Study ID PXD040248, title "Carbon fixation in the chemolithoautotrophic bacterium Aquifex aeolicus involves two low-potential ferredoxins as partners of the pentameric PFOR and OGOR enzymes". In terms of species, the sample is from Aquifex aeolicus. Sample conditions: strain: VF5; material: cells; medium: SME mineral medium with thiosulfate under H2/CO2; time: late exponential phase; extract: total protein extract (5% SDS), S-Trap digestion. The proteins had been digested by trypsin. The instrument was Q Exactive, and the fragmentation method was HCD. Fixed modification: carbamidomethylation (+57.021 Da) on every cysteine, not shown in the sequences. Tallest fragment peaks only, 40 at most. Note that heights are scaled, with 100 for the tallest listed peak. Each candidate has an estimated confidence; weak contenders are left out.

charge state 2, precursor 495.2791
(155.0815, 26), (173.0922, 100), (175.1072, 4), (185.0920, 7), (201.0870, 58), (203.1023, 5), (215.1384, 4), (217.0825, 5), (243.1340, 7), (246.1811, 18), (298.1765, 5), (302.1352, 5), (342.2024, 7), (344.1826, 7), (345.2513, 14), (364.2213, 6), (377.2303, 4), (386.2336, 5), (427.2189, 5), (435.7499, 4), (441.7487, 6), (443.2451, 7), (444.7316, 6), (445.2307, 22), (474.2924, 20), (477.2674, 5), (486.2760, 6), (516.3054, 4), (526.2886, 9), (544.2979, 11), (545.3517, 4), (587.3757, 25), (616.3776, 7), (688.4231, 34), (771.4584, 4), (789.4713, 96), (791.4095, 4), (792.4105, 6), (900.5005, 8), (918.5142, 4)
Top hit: AETTLEVVK (confidence 99%)
Modifications: none
Monoisotopic mass: 988.5441 Da
Mass error: -0.4 ppm
Backbone bonds with an ion: 7 of 8
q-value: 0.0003
Source protein: Chaperonin GroEL (groEL, O67943)
Taxon: Aquifex aeolicus
Neutral mass: 988.544 Da
Residues whose order the peaks leave open: V8-K9
Peak labels:
  173.0922 a2+
  789.4713 y7+
  201.0870 b2+
  688.4231 y6+
  587.3757 y5+
  445.2307 internal ETTL
  474.2924 y4+
  246.1811 y2+
  345.2513 y3+
  900.5005 y8-H2O+
  342.2024 internal LEV
  243.1340 internal LE
  185.0920 internal TT-H2O
  344.1826 internal TLE
  486.2760 parent-H2O++
  203.1023 internal TT
  386.2336 y7-H2O++
  302.1352 b3+
  175.1072 internal TT-CO
  918.5142 y8+
  215.1384 internal TL
  771.4584 y7-H2O+